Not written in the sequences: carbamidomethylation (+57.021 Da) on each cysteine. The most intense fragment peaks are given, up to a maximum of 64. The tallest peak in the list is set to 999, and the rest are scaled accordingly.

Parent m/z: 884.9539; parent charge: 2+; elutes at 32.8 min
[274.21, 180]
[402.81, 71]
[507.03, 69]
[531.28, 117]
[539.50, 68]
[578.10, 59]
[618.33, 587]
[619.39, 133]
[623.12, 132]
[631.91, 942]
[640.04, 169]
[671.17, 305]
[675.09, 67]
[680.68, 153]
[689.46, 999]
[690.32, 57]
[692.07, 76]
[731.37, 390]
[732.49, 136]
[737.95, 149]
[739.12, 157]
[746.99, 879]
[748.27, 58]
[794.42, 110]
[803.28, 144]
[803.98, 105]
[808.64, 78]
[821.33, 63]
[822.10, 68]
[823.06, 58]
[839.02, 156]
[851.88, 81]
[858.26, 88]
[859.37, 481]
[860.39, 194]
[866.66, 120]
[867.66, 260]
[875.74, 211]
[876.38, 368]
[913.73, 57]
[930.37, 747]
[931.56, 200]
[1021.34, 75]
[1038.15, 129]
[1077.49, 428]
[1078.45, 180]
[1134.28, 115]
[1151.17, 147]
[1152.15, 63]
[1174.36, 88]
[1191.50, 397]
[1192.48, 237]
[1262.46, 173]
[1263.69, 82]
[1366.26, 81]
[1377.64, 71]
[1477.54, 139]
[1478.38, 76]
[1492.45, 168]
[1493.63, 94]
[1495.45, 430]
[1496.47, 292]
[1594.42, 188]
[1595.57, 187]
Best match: YLDDANFAQISKEVR [secure]
Modifications: none | Theoretical neutral mass: 1767.8792 Da | Precursor mass error: +8.0 ppm | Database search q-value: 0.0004 | Source protein: Polyribonucleotide nucleotidyltransferase (pnp, A0A2T5IRH4) | Observed mass: 1767.893 Da
Labelled peaks:
| m/z | ion |
|---|---|
| 274.21 | y2+ |
| 531.28 | y4+ |
| 618.33 | y5+ |
| 731.37 | y6+ |
| 859.37 | y7+ |
| 930.37 | y8+ |
| 1077.49 | y9+ |
| 539.50 | y9++ |
| 1191.50 | y10+ |
| 1262.46 | y11+ |
| 631.91 | y11++ |
| 1377.64 | y12+ |
| 689.46 | y12++ |
| 1492.45 | y13+ |
| 746.99 | y13++ |
| 803.28 | y14++ |
| 507.03 | b4+ |
| 578.10 | b5+ |
| 692.07 | b6+ |
| 839.02 | b7+ |
| 1038.15 | b9+ |
| 1151.17 | b10+ |
| 1495.45 | b13+ |
| 748.27 | b13++ |
| 1594.42 | b14+ |
| 737.95 | y13-H2O++ |
| 794.42 | y14-H2O++ |
| 675.09 | b6-NH3+ |
| 821.33 | b7-H2O+ |
| 822.10 | b7-NH3+ |
| 1021.34 | b9-NH3+ |
| 1134.28 | b10-NH3+ |
| 1477.54 | b13-H2O+ |
| 875.74 | parent-H2O++ |
| 619.39 | y5+ isotope |
| 732.49 | y6+ isotope |
| 860.39 | y7+ isotope |
| 931.56 | y8+ isotope |
| 1078.45 | y9+ isotope |
| 1152.15 | b10+ isotope |
| 1192.48 | y10+ isotope |
| 1478.38 | b13-H2O+ isotope |
| 1493.63 | y13+ isotope |
| 1496.47 | b13+ isotope |
| 1595.57 | b14+ isotope |

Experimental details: The specimen is from Trichococcus patagoniensis. Experimental condition: strain: DSM 18806T; material: cells; treatment: growth at 0 °C; extract: French press lysate, in-gel tryptic digest; fraction: gel slice b. The proteins underwent trypsin digestion. Peptides were fragmented with CID and the spectra were recorded on LTQ Orbitrap. Fragment m/z values are accurate only to about 0.5.